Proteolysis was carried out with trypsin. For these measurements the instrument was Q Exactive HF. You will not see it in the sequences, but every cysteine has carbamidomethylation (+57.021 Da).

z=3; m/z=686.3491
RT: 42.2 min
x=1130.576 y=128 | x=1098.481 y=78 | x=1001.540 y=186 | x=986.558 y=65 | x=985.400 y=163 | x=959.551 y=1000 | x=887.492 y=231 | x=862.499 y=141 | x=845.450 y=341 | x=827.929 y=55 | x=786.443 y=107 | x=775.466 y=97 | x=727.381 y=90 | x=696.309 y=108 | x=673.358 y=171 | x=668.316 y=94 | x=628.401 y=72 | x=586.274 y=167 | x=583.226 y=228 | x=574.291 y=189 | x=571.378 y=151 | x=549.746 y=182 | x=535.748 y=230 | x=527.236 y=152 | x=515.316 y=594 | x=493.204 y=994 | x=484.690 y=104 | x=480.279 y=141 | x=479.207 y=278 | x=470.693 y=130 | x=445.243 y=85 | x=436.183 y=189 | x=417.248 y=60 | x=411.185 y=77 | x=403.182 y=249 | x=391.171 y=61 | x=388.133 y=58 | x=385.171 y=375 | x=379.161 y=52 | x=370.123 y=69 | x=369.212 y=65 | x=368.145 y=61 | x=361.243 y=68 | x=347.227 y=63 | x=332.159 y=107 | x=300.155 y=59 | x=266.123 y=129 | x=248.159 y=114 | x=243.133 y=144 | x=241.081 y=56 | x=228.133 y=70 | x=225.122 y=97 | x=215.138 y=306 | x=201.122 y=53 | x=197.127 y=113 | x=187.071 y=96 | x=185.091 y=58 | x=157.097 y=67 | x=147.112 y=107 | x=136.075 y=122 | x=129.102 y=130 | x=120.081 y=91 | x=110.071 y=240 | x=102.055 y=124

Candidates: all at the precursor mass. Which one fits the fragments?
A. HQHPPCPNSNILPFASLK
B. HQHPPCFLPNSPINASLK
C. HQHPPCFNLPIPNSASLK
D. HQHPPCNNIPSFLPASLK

The answer is HQHPPCNNIPSFLPASLK, option D.

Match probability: 99%
What each peak is: [(110.071, "immonium H"), (120.081, "immonium F"), (129.102, "y1-H2O"), (147.112, "y1"), (157.097, "int. PS-CO"), (185.091, "int. PS"), (201.122, "y4-NH3^2"), (228.133, "int. NI"), (266.123, "b2"), (332.159, "int. PSF"), (347.227, "y3"), (369.212, "int. LPAS"), (379.161, "b6^2"), (385.171, "b3-H2O"), (403.182, "b3"), (436.183, "b7^2"), (445.243, "int. IPSF"), (480.279, "y9^2"), (484.690, "b8-NH3^2"), (493.204, "b8^2"), (515.316, "y5"), (549.746, "b9^2"), (583.226, "int. PPCNN"), (628.401, "y6"), (696.309, "int. PPCNNI"), (775.466, "y7"), (827.929, "y15^2"), (862.499, "y8"), (959.551, "y9"), (985.400, "b8"), (1098.481, "b9")]